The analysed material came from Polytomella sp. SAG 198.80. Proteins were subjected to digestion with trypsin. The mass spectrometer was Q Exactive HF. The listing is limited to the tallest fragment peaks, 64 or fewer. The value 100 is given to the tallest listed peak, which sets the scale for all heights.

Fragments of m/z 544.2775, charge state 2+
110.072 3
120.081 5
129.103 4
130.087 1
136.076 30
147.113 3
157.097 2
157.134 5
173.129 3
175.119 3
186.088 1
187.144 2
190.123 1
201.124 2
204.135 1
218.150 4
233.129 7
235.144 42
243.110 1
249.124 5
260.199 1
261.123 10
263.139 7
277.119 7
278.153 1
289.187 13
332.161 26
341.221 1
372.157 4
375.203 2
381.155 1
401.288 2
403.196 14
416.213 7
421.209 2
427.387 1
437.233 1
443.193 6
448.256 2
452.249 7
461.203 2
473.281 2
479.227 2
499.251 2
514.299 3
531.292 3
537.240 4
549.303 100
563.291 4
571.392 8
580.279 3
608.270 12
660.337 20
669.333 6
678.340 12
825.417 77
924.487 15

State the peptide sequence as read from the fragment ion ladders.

Since the precursor at m/z 544.2775 has charge 2+, its neutral mass is 1086.540 Da.

Reading from the C-terminal end, the y series starts at water plus a proton (19.018):
y1 147.113: +128.095 = K
y2 218.150: +71.037 = A
y3 289.187: +71.037 = A
y4 452.249: +163.062 = Y
y5 549.303: +97.054 = P
y6 678.340: +129.037 = E
y7 825.417: +147.077 = F
y8 924.487: +99.070 = V
Delta (MH+ - last y): 163.06 = Y

For the matched peptide, YVFEPYAAK, the calculated mass is 1086.539 Da.

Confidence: very high, 99%
Peak assignments: 120.081 [imm(F)]; 129.103 [y1-H2O]; 130.087 [y1-NH3]; 136.076 [imm(Y)]; 147.113 [y1]; 201.124 [y2-NH3]; 218.150 [y2]; 233.129 [int. PY-CO]; 235.144 [a2]; 249.124 [int. FE-CO]; 261.123 [int. PY]; 263.139 [b2]; 277.119 [int. FE]; 289.187 [y3]; 332.161 [int. PYA]; 403.196 [int. PYAA]; 452.249 [y4]; 461.203 [int. EPYA]; 549.303 [y5]; 660.337 [y6-H2O]; 678.340 [y6]; 825.417 [y7]; 924.487 [y8]